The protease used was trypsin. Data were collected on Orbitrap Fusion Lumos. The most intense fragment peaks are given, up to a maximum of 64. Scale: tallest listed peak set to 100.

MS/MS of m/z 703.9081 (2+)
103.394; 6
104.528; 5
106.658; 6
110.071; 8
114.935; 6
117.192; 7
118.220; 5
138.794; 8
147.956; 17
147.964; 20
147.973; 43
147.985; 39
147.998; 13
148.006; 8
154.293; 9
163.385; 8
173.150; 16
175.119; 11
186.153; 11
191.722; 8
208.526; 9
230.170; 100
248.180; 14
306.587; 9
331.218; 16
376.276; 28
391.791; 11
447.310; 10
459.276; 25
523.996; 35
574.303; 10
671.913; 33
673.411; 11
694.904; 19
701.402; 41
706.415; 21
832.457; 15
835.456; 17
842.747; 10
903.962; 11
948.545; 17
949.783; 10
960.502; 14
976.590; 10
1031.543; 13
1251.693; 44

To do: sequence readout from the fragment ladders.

The precursor sits at m/z 703.9081 with charge 2+, so the neutral mass is 1405.802 Da.

We read the y series from the C-terminus, starting from water plus a proton (19.018):
y1 376.276: +357.258 = K(+229.16)
y2 447.310: +71.034 = A
y4 706.415: +259.105 = a gap that could be C + R, or M + Q
y5 835.456: +129.041 = E
y6 948.545: +113.089 = L/I
Whole peptide (MH+) minus the last y ion: 458.26 = a gap that could be Q + T, after taking off the terminal +229.16

b series | from N-terminus | start H+ (1.007):
b1 331.218: +330.211 = T with the terminal +229.16
b2 459.276: +128.058 = Q
b4 701.402: +242.126 = a gap that could be E + L/I
b5 832.457: +131.055 = M
b6 960.502: +128.045 = Q
b7 1031.543: +71.041 = A
From the last b ion up to MH+ less water: 357.26 = K(+229.16)

The matched peptide reads (+229.16)-TQLEMQAK(+229.16) and has a calculated mass of 1405.800 Da. Telling L from I takes more than these masses.

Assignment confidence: 99%
Labelled peaks: 230.170 whole tag, 331.218 b1, 376.276 y1, 447.310 y2, 459.276 b2, 673.411 a4, 694.904 precursor-H2O 2+, 701.402 b4, 706.415 y4, 832.457 b5, 835.456 y5, 948.545 y6, 960.502 b6, 1031.543 b7